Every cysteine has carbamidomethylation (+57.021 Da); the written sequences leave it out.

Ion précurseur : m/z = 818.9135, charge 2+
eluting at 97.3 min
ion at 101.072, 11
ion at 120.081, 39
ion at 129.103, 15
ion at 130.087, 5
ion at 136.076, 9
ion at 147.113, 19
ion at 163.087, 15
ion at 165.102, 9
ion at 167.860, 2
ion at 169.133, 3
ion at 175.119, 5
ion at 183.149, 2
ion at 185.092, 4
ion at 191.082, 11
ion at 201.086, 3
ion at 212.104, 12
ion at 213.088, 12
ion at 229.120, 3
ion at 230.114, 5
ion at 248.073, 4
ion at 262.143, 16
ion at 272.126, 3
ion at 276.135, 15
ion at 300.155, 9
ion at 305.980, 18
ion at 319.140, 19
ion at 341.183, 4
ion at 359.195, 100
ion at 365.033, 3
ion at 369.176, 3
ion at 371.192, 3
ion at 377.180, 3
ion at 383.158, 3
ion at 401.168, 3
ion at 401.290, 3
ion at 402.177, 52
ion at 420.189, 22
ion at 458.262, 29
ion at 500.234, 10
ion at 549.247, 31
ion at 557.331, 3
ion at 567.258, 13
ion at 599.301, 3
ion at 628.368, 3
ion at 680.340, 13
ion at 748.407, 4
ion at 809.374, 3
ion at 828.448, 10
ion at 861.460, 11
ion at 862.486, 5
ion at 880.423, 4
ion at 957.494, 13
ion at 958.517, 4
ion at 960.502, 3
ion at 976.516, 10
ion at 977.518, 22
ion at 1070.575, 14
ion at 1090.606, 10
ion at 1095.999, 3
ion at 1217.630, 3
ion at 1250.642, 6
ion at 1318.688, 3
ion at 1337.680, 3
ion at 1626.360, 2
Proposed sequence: [Carbamyl]-FQTFIEAEAVVPDK
Match probability: 0.90
Mods: carbamylation on the N-terminus
Formula: C75H113N17O24
Matched intensity: 74%
Bonds covered: 13 of 13
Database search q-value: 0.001
Residues the ladder does not order: none
What each peak is:
101.072 → imm. Q
120.081 → imm. F
129.103 → y1-H2O
130.087 → y1-NH3
147.113 → y1
163.087 → a1
185.092 → int(PD-CO)
191.082 → b1
201.086 → int(EA)
212.104 → int(QT-H2O)
213.088 → int(PD)
230.114 → int(QT)
262.143 → y2
272.126 → int(AEA)
300.155 → int(EAV)
319.140 → b2
341.183 → y3-H2O
359.195 → y3
371.192 → int(AEAV)
377.180 → int(QTF)
401.168 → int(EAEA)
402.177 → b3-H2O
420.189 → b3
458.262 → y4
549.247 → b4-H2O
557.331 → y5
567.258 → b4
628.368 → y6
680.340 → b5
828.448 → y8
880.423 → b7
957.494 → y9
1070.575 → y10
1318.688 → y12

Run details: Material from Clostridioides difficile 630 was analysed. Spore protein pellets in 8 M urea/100 mM NH4HCO3, sonicated, reduced (TCEP), alkylated (iodoacetamide), digested with Lys-C then trypsin, C18 desalted; nLC-1000 coupled to Q Exactive HF, DDA. The sample: strain: 630; material: spores; extract: total spore proteins, urea 8 M. Digested with trypsin. Fragment spectra were generated by HCD and measured on Q Exactive HF.